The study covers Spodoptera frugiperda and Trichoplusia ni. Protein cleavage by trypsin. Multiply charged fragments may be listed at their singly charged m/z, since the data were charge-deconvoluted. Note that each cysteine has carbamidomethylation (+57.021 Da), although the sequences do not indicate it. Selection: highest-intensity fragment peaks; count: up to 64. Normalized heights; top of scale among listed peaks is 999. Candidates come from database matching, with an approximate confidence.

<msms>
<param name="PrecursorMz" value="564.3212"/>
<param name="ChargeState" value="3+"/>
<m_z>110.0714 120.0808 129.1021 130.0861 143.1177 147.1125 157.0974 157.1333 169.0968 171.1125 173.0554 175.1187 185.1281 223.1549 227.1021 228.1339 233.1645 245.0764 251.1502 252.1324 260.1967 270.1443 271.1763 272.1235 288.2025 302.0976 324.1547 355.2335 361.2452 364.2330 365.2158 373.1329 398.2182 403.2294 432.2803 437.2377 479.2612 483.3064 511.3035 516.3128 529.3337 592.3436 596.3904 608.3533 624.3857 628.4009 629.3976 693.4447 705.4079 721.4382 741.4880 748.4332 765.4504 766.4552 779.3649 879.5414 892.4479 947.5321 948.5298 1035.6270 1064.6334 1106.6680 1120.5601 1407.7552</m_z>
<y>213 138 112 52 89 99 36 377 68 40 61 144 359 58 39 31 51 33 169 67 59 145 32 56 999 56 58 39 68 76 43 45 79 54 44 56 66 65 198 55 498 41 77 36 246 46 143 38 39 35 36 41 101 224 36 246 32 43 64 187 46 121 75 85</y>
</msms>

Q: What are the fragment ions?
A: 175.12 -> y1 +R, 288.20 -> y2 +I, 403.23 -> y3 +D, 516.31 -> y4 +I, 629.40 -> y5 +L, 766.46 -> y6 +H, 879.54 -> y7 +L, 1035.63 -> y9 +GV, 1106.67 -> y10 +A, 1407.76 -> y13 +GDE, 185.13 -> b2 +LA, 271.18 -> y2-NH3, 157.13 -> a2, 129.10 -> internal VG-CO, 143.12 -> internal AV-CO, 157.10 -> internal VG, 171.11 -> internal AV, 173.06 -> internal GD, 223.15 -> internal LH-CO, 228.13 -> internal AVG, 245.08 -> internal DE, 251.15 -> internal LH, 272.12 -> internal VGD, 302.10 -> internal GDE, 364.23 -> internal LHL, 373.13 -> internal GDEA, 479.26 -> internal HLID, 110.07 -> immonium H

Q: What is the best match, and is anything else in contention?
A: LAVGDEAGVLHLIDIR (confident)

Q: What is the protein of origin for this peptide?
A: Methylosome protein 50-like (LOC118266892, A0A9R0D0W6, Spodoptera frugiperda), residues 230 to 245; the same sequence is also encoded elsewhere (other genes: 1).

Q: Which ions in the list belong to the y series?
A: y1, y2, y3, y4, y5, y6, y7, y9, y10 and y13.

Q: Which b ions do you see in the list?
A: b2.